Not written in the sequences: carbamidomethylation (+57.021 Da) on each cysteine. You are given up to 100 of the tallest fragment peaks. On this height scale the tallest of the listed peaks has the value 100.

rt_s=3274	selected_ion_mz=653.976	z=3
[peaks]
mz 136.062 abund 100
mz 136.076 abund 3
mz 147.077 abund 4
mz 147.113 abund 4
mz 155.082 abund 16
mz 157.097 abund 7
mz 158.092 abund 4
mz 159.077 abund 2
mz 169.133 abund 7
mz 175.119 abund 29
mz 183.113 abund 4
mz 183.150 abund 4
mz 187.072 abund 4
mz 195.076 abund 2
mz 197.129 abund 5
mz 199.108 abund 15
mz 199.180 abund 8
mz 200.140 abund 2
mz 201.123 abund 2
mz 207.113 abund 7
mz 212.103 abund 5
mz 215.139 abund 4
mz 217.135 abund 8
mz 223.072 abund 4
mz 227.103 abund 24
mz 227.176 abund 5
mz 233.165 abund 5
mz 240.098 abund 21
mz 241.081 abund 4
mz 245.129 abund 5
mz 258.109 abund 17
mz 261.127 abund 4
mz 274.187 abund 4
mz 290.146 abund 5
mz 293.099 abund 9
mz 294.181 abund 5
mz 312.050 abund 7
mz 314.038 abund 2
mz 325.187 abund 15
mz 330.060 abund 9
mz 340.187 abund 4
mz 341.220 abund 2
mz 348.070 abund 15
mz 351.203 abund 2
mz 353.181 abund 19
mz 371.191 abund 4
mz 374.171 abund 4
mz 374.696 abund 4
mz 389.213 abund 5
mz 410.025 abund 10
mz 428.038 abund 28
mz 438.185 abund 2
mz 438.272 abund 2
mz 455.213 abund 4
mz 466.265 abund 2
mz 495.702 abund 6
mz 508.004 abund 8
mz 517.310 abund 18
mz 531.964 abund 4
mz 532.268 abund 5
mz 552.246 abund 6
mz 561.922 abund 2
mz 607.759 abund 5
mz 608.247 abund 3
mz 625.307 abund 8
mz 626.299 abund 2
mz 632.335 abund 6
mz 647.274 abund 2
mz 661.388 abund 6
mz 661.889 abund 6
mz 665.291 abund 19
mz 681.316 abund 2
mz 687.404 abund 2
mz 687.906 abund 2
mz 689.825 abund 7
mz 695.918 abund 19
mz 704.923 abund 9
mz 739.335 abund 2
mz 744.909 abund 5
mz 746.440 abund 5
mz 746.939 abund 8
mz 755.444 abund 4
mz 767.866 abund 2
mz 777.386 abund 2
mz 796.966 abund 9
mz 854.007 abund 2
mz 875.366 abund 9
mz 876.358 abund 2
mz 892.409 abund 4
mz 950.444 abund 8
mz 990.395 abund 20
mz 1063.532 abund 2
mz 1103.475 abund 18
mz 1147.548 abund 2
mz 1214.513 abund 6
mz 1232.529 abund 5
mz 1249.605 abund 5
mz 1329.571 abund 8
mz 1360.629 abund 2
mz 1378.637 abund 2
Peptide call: EQIIFPEIDY(+79.97)DKVDR
Probability: 99%
Modifications: phosphorylation on Y10
Calculated monoisotopic mass: 1958.9027 Da
Bonds covered: 12 of 14
Protein match: Large ribosomal subunit protein uL5 (rplE, A6TEW0)
Position in protein: 134-148
Organism: Klebsiella pneumoniae
Neutral mass: 1958.906 Da
Stretches of unproven order: E1-Q2, I4-F5
What each peak is: y1 175.119; y2 290.146; y3 389.213; y4 517.310; y5 632.335; y6 875.366; y6²⁺ 438.185; y7 990.395; y7²⁺ 495.702; y8 1103.475; y8²⁺ 552.246; y9 1232.529; y10 1329.571; y10²⁺ 665.291; b2 258.109; b3 371.191; y1-NH3 158.092; y9-H2O 1214.513; y9-H2O²⁺ 607.759; y9-NH3²⁺ 608.247; b2-H2O 240.098; b2-NH3 241.081; b3-H2O 353.181; b4-H2O 466.265; internal-PEI 340.187; internal-FPE 374.171; internal-PEID 455.213; Y immonium 136.076

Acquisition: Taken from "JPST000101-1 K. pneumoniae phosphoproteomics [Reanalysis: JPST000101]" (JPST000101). The sample derives from Klebsiella pneumoniae. Recorded for this sample: extract: phosphopeptide enrichment. Protease used: trypsin. The peptides were measured on TripleTOF 5600.